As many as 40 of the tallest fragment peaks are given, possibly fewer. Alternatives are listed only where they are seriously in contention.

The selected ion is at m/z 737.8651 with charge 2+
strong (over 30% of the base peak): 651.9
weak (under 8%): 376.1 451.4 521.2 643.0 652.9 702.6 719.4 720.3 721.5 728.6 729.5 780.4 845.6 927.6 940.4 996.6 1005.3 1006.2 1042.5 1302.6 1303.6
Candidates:
#1 TAPYDFESLYIR (90%)
Elemental formula: C69H99N15O21; Precursor error: +1.1 ppm; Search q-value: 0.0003; Precursor neutral mass: 1473.716 Da; Stretches of unproven order: T1-A2, P3-D5, F6-L9, Y10-R12
Peak annotations: y3 +YIR 451.4; y7 927.6; y10 +PYD 1302.6; y10²⁺ 651.9; y10 M+1 1303.6

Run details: Sample organism: Magallana gigas. Experimental condition: material: gill mitochondria; extract: phosphoprotein-enriched mitochondrial proteins. The peptides come from proteins digested with trypsin. Acquired with CID fragmentation. MS2 resolution: low (0.5 m/z tolerance).